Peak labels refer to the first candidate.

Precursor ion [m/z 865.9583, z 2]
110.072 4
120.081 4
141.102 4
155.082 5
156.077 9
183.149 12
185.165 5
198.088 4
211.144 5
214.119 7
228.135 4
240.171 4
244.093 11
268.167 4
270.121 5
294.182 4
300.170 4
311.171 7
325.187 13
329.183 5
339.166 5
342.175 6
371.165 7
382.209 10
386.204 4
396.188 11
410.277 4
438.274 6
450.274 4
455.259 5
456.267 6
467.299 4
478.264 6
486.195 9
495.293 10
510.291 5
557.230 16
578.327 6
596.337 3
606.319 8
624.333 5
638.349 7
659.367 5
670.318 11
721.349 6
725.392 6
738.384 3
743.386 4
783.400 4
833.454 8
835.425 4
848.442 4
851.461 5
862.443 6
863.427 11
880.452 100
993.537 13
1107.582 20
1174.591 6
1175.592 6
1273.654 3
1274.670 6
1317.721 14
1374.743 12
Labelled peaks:
156.077,y1
270.121,y2
371.165,y3
486.195,y4
557.230,y5
670.318,y6
783.400,y7
880.452,y8
993.537,y9
1107.582,y10
1317.721,y12
659.367,y12^2+
1374.743,y13
244.093,b3
624.333,b7
738.384,b8
851.461,b9
862.443,y8-H2O
863.427,y8-NH3
339.166,b4-H2O
396.188,b5-H2O
606.319,b7-H2O
721.349,b8-NH3
833.454,b9-H2O
596.337,a7
155.082,int. GP
183.149,int. PI-CO
211.144,int. PI
228.135,int. IN
268.167,int. LGP
325.187,int. PIN
382.209,int. GPIN
438.274,int. PINI
510.291,int. PLLAD
110.072,imm(H)
Assignment: EGGLGPINIPLLADTNH
Reliability: 99%
Modified residues: none; Molecular formula: C76H123N21O25; Mass error: +1.2 ppm; Observed mass: 1729.902 Da; Residues whose order the peaks leave open: E1-G3, P6-I7

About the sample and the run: Proteolytic enzyme: trypsin. Precursor fragmentation: HCD.